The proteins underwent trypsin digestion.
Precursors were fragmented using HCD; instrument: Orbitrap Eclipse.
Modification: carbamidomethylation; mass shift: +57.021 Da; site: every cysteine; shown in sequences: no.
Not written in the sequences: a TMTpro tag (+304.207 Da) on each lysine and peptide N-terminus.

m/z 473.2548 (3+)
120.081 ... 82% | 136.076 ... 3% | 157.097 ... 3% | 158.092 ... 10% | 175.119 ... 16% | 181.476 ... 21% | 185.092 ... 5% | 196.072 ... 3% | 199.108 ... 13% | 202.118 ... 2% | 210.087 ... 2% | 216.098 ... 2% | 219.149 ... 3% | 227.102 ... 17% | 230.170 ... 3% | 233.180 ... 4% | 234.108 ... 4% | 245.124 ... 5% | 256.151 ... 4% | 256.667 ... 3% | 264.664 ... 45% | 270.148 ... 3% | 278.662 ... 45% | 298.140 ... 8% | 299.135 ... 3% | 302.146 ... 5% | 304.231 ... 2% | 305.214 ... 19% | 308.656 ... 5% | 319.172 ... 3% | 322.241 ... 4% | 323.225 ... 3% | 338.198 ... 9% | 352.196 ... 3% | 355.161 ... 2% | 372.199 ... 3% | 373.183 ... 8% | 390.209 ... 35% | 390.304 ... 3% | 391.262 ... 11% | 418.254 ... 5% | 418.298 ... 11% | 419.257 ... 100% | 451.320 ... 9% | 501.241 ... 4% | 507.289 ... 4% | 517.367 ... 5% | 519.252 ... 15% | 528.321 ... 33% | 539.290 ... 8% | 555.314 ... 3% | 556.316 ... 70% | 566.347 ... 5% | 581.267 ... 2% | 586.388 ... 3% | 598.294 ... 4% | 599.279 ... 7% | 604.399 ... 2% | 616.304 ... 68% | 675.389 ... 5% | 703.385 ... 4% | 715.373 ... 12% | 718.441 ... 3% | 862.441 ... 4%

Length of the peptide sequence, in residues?
It contains 10 residues.

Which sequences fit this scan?
1) NHFVPEAGSR [99%]

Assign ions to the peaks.
b1 419.257, immonium F 120.081, b2 556.316, y6 616.304, b2++ 278.662, y4 390.209, a2 528.321, intact tag 305.214, int(PE) 227.102, y1 175.119, y5 519.252, int(PE-CO) 199.108, y7 715.373, a1 391.262, y1-NH3 158.092, b2-NH3 539.290, int(PEA) 298.140, y4-NH3 373.183, y6-NH3 599.279, y3-NH3 302.146, y2-NH3 245.124, y6++ 308.656, a3 675.389, y8 862.441, y6-H2O 598.294, b3 703.385, y5-H2O 501.241, y3 319.172, b3++ 352.196, b2-NH3++ 270.148, y4-H2O 372.199, int(PEAG) 355.161, int(AGS) 216.098

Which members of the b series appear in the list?
b1, b2 and b3.

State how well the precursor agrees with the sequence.
The calculated m/z equals 473.2551; accordingly, the error equals -0.6 ppm.

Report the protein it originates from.
Collagen alpha-3(VI) chain (COL6A3, P12111, Homo sapiens), residues 1729 to 1738 (other genes whose proteins hold it: 1).

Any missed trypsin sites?
Count: 0.